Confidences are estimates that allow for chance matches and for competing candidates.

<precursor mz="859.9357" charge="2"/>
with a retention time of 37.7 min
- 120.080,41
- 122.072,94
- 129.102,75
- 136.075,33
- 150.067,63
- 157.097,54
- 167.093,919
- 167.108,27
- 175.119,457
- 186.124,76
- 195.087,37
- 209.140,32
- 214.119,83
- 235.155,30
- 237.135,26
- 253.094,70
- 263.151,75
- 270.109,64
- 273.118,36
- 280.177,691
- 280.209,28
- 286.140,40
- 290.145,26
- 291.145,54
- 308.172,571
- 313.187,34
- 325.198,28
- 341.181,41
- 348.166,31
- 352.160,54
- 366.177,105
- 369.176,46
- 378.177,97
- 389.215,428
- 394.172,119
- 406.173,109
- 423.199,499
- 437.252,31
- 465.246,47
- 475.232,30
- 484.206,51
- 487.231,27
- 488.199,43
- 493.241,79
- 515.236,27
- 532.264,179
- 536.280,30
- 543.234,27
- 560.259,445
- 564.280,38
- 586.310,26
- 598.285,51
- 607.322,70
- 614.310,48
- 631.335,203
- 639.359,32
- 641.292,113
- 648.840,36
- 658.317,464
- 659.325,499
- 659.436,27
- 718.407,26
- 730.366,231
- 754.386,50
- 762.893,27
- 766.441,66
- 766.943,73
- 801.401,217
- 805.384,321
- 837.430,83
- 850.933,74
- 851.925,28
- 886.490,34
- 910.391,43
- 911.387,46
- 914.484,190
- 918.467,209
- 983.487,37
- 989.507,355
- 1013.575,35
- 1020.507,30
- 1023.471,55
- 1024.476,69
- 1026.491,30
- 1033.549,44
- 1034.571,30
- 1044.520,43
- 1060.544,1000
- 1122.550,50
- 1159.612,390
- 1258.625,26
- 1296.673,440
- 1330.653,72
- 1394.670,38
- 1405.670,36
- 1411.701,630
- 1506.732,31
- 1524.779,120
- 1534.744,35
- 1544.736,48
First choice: (cam)-HLDHVAALFPGDVDR
Probability correct: 0.75
Could also be: H(cam)LDHVAALFPGDVDR (0.15)
Same sequence; the site is what is uncertain.
Observed mass: 1717.857 Da
Matched peaks (first sequence):
ion	m/z
imm. F	120.080
a1	167.093
y1	175.119
b1	195.087
HV-CO internal	209.140
HV internal	237.135
DH internal	253.094
PGD internal	270.109
y2-NH3	273.118
a2	280.177
y2	290.145
b2	308.172
DHV internal	352.160
LDH internal	366.177
PGDV internal	369.176
y3	389.215
b3	423.199
LDHV internal	465.246
PGDVD internal	484.206
a4	532.264
b4	560.259
a5	631.335
y6-NH3	641.292
y12 2+	648.840
y6	658.317
b5	659.325
b6	730.366
y14-NH3 2+	754.386
y14 2+	762.893
b7	801.401
y7	805.384
p-H2O 2+	850.933
a8	886.490
b8	914.484
y8	918.467
y9	989.507
y10	1060.544
y11	1159.612
y12	1296.673
b12	1330.653
y13-NH3	1394.670
y13	1411.701
y14	1524.779

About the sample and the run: Species of origin: Sus scrofa domesticus. Recorded for this sample: material: decellularized heart extracellular matrix hydrogel. Digestion enzyme: trypsin. Which instrument and fragmentation? Q Exactive HF and HCD.